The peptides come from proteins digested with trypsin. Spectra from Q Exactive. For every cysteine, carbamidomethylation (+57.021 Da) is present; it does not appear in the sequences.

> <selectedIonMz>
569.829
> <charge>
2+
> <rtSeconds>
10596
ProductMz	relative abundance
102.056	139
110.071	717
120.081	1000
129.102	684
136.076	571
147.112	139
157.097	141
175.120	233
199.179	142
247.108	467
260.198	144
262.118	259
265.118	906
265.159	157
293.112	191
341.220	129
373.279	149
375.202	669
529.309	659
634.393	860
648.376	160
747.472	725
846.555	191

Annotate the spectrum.
147.112 -> y1, 260.198 -> y2, 373.279 -> y3, 634.393 -> y5, 747.472 -> y6, 846.555 -> y7, 293.112 -> b2, 129.102 -> y1-H2O, 102.056 -> a1, 265.118 -> a2, 262.118 -> int. FN, 341.220 -> int. NLL, 375.202 -> int. IFN, 120.081 -> immonium F, 136.076 -> immonium Y

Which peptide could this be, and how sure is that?
EYVIFNLLK [secure, 99%]

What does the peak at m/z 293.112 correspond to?
The m/z 293.112 peak is b2, meaning the first 2 residues (EY), charge 1+.